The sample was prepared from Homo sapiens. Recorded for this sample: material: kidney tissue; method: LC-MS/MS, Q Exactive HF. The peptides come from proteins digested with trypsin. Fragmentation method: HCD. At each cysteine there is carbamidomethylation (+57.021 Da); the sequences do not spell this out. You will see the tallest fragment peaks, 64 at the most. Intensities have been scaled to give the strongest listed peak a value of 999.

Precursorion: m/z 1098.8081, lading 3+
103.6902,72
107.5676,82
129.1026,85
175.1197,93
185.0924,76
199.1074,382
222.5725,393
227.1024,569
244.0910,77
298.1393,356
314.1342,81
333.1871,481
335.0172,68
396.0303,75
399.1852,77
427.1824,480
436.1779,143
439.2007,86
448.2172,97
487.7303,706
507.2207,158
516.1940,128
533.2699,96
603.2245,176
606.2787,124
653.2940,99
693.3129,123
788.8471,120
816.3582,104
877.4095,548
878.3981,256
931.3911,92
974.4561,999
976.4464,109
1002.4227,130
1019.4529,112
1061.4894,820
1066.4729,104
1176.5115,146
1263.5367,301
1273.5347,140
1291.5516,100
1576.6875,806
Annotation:
m/z 974.4561: y10
m/z 1061.4894: y11
m/z 1576.6875: y16
m/z 487.7303: y10²⁺
m/z 227.1024: PE internal
m/z 877.4095: y9
m/z 333.1871: y3
m/z 427.1824: PEAE internal
m/z 199.1074: PT internal
m/z 298.1393: PEA internal
m/z 1263.5367: y13
m/z 603.2245: PTDSDS internal
m/z 1176.5115: y12
m/z 1273.5347: b14-H2O
m/z 1002.4227: b10-NH3
m/z 516.1940: PTDSD internal
m/z 606.2787: y6
m/z 693.3129: y7
m/z 788.8471: y16²⁺
m/z 1019.4529: b10
m/z 816.3582: b8-NH3
m/z 1291.5516: b14
m/z 653.2940: b7-NH3
m/z 448.2172: y4
m/z 175.1197: y1
m/z 931.3911: b9-NH3
m/z 439.2007: y9²⁺
m/z 314.1342: SPE internal
m/z 244.0910: DAG internal
m/z 399.1852: AEPT internal
m/z 185.0924: SP internal
Top hit: QPGSTAQYDAGAGSPEAEPTDSDSPPSSSADASR at M+1 (probable, 90%)
Modified residues: none
Molecular formula: C132H201N39O60
Calculated mass: 3292.3876 Da
Intensity explained: 84%
Bond coverage: 13 of 33
Species: Homo sapiens
Observed mass: 3293.402 Da (M+1 peak)
Order not shown by the fragments: Q1-A10, G11-S14, P15-E18, P19-D21, P26-S27, S29-A30, A32-S33